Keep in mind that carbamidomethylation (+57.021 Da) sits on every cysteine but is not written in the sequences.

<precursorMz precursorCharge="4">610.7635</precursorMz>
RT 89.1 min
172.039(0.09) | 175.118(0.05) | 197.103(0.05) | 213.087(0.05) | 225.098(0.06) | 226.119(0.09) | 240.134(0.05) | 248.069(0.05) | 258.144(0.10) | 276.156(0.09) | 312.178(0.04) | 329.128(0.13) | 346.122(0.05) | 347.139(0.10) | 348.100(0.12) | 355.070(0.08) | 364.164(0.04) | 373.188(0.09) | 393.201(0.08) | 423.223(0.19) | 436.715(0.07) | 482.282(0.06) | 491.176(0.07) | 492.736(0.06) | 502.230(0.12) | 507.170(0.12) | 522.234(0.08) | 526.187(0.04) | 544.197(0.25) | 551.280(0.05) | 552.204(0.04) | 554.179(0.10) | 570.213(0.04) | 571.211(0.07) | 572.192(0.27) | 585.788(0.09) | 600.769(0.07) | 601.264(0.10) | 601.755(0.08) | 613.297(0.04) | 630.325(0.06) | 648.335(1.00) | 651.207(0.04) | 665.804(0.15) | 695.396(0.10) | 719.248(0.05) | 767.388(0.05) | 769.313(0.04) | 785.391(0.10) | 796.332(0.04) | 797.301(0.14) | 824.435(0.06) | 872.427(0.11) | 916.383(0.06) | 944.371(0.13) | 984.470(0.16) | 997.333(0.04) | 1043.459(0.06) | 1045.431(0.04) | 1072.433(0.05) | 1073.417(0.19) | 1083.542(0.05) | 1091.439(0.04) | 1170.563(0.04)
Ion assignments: 175.118 y(1)+, 248.069 b(2)+, 312.178 y(2)+, 329.128 b(3)-H2O+, 347.139 b(3)+, 482.282 y(4)+, 491.176 int(PDYD), 492.736 y(8)++, 507.170 b(4)+, 585.788 y(10)++, 665.804 y(11)++, 695.396 y(6)+, 719.248 b(6)+, 824.435 y(7)+, 984.470 y(8)+, 997.333 b(8)+, 1083.542 y(9)+, 1170.563 y(10)+
Match: CSVCPDYDLCSVCEGK(fo)GLHR (confidence 90%)
Modified residues: formylation on K16; Mass error: +7.1 ppm; Intensity explained: 23%; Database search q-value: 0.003; Protein: Sequestosome-1 (SQSTM1, Q13501); Species: Homo sapiens; Residues the ladder does not order: C1-S2, P5-D6, Y7-D8, G15-K16, G17-L18

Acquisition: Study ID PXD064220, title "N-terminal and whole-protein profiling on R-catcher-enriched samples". This sample is of Homo sapiens origin. Conditions of this sample: material: cell line lysate, R-catcher-enriched proteins; treatment: R-catcher pull-down (N-terminal arginylation binder); extract: whole-protein tryptic digest, high-pH RPLC fractionated; fraction: high-pH fraction 09. Proteins were cut into peptides with trypsin. The mass spectrometer used was Q Exactive, with HCD as the fragmentation method.